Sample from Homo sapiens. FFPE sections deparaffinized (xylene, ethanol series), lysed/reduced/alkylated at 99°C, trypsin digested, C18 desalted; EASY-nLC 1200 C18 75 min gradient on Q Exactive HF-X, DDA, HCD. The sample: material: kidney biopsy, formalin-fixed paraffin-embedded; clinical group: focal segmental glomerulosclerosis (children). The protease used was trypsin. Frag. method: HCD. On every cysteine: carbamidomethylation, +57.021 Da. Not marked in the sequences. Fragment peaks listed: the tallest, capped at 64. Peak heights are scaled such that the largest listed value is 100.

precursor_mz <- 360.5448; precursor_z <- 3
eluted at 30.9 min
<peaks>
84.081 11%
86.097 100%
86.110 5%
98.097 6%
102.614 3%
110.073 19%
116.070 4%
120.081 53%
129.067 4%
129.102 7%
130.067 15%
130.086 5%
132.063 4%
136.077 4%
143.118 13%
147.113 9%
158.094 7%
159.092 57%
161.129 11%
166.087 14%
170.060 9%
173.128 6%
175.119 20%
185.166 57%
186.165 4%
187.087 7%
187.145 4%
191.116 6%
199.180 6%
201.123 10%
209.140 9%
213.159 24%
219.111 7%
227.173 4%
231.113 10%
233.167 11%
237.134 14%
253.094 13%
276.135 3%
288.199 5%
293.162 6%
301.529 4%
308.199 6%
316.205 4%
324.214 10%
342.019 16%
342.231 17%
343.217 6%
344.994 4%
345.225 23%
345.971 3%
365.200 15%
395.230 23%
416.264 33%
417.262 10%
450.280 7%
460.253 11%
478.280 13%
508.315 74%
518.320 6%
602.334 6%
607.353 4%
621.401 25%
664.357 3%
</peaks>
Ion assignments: y1+ +R (175.12); y2+ +L (288.20); y3+ +G (345.23); y4+ +A (416.26); y5+ +W (602.33); b2+ +HV (237.13); b4+ +AG (365.20); b5+ +L (478.28); b6+ +W (664.36); y1-NH3+ (158.09); y5-NH3++ (293.16); a2+ (209.14); a5+ (450.28); Imm-L/I (86.10); Imm-H (110.07); Imm-W (159.09)
Rank 1: HVAGLWAGLR 99%
PTMs: none; Theoretical neutral mass: 1078.6036 Da; Error: +8.3 ppm; Intensity explained: 37%; Backbone bonds with an ion: 7 of 9; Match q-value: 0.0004; From protein: EMILIN-1 (EMILIN1, Q9Y6C2); Protein positions: 754-763; Residues whose order the peaks leave open: H1-V2, A3-G4